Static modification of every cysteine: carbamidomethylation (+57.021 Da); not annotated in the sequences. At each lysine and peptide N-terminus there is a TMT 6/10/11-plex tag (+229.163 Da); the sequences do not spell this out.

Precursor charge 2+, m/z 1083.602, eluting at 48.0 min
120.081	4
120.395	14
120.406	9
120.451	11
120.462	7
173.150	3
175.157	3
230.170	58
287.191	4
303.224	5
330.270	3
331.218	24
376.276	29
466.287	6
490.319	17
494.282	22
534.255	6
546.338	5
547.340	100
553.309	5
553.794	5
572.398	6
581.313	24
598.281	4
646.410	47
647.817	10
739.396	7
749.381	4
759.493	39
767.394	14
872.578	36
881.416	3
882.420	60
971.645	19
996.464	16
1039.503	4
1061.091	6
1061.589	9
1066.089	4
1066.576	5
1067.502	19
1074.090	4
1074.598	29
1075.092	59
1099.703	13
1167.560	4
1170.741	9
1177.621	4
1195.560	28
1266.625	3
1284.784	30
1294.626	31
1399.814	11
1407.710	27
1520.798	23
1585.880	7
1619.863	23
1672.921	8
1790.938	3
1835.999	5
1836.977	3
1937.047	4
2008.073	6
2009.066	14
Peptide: TYSWDNAQVLLVGNK
Probability correct: 60%
Not ruled out: TYSWDNAQVILVGNK - 35%
Mass alone cannot separate the I and L versions.
Marked peaks for the leading candidate:
230.170: tag ion
303.224: a1+
331.218: b1+
376.276: y1+
466.287: a2+
490.319: y2+
494.282: b2+
547.340: y3+
581.313: b3+
646.410: y4+
739.396: a4+
749.381: b4-H2O+
759.493: y5+
767.394: b4+
872.578: y6+
882.420: b5+
971.645: y7+
996.464: b6+
1039.503: a7+
1067.502: b7+
1074.598: prec-H2O++
1075.092: prec-NH3++
1099.703: y8+
1167.560: a8+
1170.741: y9+
1195.560: b8+
1266.625: a9+
1284.784: y10+
1294.626: b9+
1399.814: y11+
1407.710: b10+
1520.798: b11+
1585.880: y12+
1619.863: b12+
1672.921: y13+
1790.938: b14+
1835.999: y14+

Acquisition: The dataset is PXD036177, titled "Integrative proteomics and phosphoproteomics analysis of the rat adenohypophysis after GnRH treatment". Origin (species): Rattus norvegicus. Conditions of this sample: material: adenohypophysis; multiplexed conditions: negative control and GnRH (gonadorelin) treated. Digestion enzyme: trypsin. Tandem mass spectra were obtained on Q Exactive HF by means of HCD fragmentation.